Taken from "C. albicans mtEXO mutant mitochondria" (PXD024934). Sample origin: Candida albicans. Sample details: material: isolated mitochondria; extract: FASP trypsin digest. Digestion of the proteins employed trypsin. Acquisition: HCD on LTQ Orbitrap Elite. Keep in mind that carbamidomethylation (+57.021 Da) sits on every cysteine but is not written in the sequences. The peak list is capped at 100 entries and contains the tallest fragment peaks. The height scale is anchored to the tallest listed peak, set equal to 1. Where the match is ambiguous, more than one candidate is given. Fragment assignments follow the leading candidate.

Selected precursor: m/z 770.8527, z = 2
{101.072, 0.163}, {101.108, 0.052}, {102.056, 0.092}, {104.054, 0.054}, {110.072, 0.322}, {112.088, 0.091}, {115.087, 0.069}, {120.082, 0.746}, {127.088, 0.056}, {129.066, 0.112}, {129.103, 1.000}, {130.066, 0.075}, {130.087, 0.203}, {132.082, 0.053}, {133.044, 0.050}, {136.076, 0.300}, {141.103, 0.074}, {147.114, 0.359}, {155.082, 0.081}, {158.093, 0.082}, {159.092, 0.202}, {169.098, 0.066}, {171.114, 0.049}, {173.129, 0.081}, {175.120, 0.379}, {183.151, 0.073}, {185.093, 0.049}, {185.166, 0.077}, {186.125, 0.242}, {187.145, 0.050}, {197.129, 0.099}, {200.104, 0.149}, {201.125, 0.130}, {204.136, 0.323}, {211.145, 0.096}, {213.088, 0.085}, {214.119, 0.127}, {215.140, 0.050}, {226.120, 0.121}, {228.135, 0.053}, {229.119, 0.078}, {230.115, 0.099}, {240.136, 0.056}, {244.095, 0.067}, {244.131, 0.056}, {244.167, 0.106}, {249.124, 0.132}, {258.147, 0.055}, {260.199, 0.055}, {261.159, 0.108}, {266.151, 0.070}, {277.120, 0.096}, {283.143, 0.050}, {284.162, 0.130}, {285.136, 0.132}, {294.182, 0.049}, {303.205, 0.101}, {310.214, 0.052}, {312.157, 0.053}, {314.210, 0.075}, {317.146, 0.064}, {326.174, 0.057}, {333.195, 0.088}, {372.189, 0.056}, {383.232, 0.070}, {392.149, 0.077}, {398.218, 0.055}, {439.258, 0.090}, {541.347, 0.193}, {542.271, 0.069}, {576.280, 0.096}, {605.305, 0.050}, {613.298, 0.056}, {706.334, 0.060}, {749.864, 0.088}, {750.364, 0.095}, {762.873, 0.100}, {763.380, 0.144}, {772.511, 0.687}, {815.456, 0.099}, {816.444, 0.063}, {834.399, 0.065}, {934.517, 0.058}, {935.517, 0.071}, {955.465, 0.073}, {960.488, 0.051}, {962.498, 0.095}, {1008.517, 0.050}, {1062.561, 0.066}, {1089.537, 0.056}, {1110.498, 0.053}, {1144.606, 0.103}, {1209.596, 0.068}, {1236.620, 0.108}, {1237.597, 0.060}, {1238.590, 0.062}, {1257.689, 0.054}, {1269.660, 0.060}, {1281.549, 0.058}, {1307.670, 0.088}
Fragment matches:
y1: 147.114
y2: 261.159
y4: 576.280
y9: 1281.549
y1-H2O: 129.103
y1-NH3: 130.087
y2-NH3: 244.131
y3-H2O: 372.189
a1: 101.108
immonium E: 102.056
immonium M: 104.054
immonium F: 120.082
immonium W: 159.092
Putative peptide: KMWNEFEWENK
Probability: 90%
Modifications: none | Formula: C71H97N17O20S | Calculated monoisotopic mass: 1539.6816 Da | Mass error: +6.0 ppm | Explained intensity: 26% | Cleavages seen: 4 of 10 | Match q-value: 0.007 | From protein: Coatomer subunit beta (SEC26, Q5A6M6) | Protein positions: 839-849 | Organism: Candida albicans | Order not fixed by the main ion series: K1-M2, W3-E7, W8-E9